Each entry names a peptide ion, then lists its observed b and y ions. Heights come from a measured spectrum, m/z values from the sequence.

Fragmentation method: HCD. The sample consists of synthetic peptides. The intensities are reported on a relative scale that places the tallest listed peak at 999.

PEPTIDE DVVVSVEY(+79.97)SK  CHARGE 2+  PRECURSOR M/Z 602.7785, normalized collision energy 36
147.1128	240	y1
215.1026	999	b2
234.1448	100	y2
314.1711	390	b3
477.1745	370	y3
606.2171	320	y4
705.2855	250	y5
792.3175	809	y6
891.3859	420	y7
990.4543	160	y8

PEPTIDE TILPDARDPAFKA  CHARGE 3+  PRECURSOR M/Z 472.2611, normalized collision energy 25
215.1390	400	b2
218.1499	60	y2
328.2231	70	b3
365.2183	20	y3
438.2403	170	y8^2
495.7538	30	y9^2
533.3082	150	y5
544.2802	659	y10^2
600.8222	999	y11^2
657.3643	40	y12^2

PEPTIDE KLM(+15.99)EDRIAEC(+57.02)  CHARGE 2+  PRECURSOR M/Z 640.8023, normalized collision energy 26
179.0485	666	y1
242.1863	166	b2
487.2604	333	b8^2
551.7817	999	b9^2
633.2913	333	b5
648.3134	166	y5
763.3403	333	y6
892.3829	166	y7
902.4764	166	b7
973.5135	333	b8
1039.4183	999	y8
1102.5562	333	b9
1152.5023	999	y9

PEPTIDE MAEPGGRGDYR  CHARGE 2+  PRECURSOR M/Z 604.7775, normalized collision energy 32
175.1190	230	y1
203.0849	220	b2
332.1275	90	b3
338.1823	999	y2
439.2174	919	y8^2
503.7387	80	y9^2
510.2307	70	y4
539.2573	50	y10^2
699.3243	20	b7
871.3727	779	b9
877.4275	60	y8
1006.4701	20	y9
1034.4360	40	b10

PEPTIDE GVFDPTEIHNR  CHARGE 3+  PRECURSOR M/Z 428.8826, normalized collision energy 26
157.0972	110	b2
175.1190	60	y1
289.1619	40	y2
304.1656	10	b3
385.2012	50	y6^2
426.2208	110	y3
433.7276	999	y7^2
491.2411	180	y8^2
539.3049	90	y4
555.7643	10	b10^2
564.7753	150	y9^2
668.3475	110	y5
769.3951	110	y6
866.4479	140	y7

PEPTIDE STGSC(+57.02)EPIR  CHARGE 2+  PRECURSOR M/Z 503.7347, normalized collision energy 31
175.1190	170	y1
189.0870	310	b2
246.1084	30	b3
337.6682	110	y5^2
381.1842	40	y6^2
385.2558	280	y3
460.2187	80	y8^2
514.2984	180	y4
674.3290	220	y5
761.3610	200	y6
818.3825	999	y7
919.4302	20	y8

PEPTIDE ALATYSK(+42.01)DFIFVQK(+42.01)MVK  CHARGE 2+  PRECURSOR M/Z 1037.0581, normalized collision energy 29
147.1128	120	y1
185.1284	539	b2
256.1656	160	b3
357.2133	350	b4
377.2217	160	y3
547.3272	320	y4
675.3858	509	y5
774.4542	430	y6
892.4411	110	b8
921.5226	999	y7
1034.6067	420	y8
1181.6752	579	y9
1296.7020	609	y10
1466.8076	310	y11
1553.8396	450	y12
1716.9030	160	y13

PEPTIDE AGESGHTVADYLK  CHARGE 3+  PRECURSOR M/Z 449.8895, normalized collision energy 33
129.0659	629	b2
147.1128	999	y1
258.1085	40	b3
260.1969	400	y2
423.2602	460	y3
473.7533	300	y8^2
502.2640	100	y9^2
538.2871	130	y4
545.7800	410	y10^2
609.3243	380	y5
610.3013	190	y11^2
638.8120	719	y12^2
708.3926	290	y6
739.3369	70	b8
809.4404	609	y7
925.4010	40	b10
946.4993	60	y8
1003.5208	60	y9
1090.5527	70	y10

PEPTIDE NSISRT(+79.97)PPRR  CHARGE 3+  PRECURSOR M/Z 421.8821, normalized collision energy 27
175.1190	80	y1
202.0822	90	b2
214.6400	20	y3^2
263.1664	999	y4^2
315.1663	30	b3
402.1983	80	b4
428.2728	50	y3
475.2400	70	y7^2
525.3256	30	y4
531.7820	90	y8^2
575.2980	70	y9^2
739.3134	60	b6